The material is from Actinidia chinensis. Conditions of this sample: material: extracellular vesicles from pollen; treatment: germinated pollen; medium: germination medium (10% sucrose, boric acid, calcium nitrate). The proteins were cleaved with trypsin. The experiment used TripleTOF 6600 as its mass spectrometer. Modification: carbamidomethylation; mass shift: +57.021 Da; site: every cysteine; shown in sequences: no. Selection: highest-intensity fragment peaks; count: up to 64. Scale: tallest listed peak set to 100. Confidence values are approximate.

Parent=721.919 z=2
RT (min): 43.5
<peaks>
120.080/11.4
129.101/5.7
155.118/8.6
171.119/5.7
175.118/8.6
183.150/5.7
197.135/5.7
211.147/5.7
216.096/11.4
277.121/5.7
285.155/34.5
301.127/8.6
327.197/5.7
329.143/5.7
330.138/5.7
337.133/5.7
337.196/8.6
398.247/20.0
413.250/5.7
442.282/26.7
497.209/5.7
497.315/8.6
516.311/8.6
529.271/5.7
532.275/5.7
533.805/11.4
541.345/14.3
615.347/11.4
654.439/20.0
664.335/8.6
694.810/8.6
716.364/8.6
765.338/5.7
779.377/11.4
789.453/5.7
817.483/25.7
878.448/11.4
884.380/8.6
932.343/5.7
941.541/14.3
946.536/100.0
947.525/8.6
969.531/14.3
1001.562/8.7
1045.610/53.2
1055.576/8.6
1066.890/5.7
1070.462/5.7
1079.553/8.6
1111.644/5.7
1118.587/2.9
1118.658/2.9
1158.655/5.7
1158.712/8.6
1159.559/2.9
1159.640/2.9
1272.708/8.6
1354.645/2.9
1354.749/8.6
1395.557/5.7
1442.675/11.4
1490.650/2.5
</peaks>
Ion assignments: 175.12 is y1, 442.28 is y4, 541.35 is y5, 654.44 is y6, 817.48 is y7, 946.54 is y8, 1045.61 is y9, 1272.71 is y11, 285.16 is b3, 398.25 is b4, 497.32 is b5, 1001.56 is b9
Likeliest peptide: VANLVEYLVGPLR, probability 99%
Modified residues: none
Elemental formula: C67H111N17O18
Theoretical neutral mass: 1441.8293 Da
Share of listed intensity explained: 48%
Backbone bonds with an ion: 9 of 12
Protein match: Beta-adaptin-like protein (CEY00_Acc12500, A0A2R6QZM5)
Position in protein: 129-141